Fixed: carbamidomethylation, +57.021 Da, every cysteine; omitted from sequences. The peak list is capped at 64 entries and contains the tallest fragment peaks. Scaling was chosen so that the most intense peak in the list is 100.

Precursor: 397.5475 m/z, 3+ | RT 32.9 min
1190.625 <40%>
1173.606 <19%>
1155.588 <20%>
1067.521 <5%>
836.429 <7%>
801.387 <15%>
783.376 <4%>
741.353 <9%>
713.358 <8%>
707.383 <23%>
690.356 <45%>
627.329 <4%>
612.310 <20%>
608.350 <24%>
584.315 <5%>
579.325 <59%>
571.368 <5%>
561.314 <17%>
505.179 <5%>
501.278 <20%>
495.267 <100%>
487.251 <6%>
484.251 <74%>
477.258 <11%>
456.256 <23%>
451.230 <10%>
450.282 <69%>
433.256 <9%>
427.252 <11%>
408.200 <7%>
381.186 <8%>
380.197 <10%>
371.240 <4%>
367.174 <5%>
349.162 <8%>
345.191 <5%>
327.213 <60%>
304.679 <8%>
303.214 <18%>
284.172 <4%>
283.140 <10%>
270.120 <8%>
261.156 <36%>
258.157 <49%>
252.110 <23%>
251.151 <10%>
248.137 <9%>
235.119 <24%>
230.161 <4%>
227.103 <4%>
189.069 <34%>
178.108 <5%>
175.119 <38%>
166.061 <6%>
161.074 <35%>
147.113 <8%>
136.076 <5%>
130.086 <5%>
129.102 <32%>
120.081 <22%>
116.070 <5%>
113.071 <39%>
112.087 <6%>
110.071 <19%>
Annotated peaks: y(1) 175.119, y(2) 303.214, y(3) 450.282, y(4) 579.325, y(5) 707.383, y(6) 836.429, b(2) 258.157, b(3) 2+ 178.108, b(4) 484.251, b(5) 612.310, b(6) 741.353, y(3)-NH3 433.256, y(4)-H2O 561.314, y(5)-NH3 690.356, y(5)-H2O 2+ 345.191, a(2) 230.161, a(3) 327.213, a(4) 456.256, a(5) 584.315, a(6) 713.358, precursor 1190.625, PE internal 227.103, immonium R-NH3 112.087, immonium F 120.081
Plausible peptides: {"RTPEQEFKR": 0.99}
Calculated monoisotopic mass: 1189.6204 Da | Mass error: +0.3 ppm | Cleavages seen: 7 of 8 | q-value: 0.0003 | Residues whose order the peaks leave open: R1-T2

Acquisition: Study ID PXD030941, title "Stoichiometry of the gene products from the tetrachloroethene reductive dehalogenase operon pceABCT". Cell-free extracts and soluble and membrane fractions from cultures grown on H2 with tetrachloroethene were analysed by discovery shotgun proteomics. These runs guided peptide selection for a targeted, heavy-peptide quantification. For digestion, trypsin was used. Acquisition instrument: Orbitrap Exploris 480.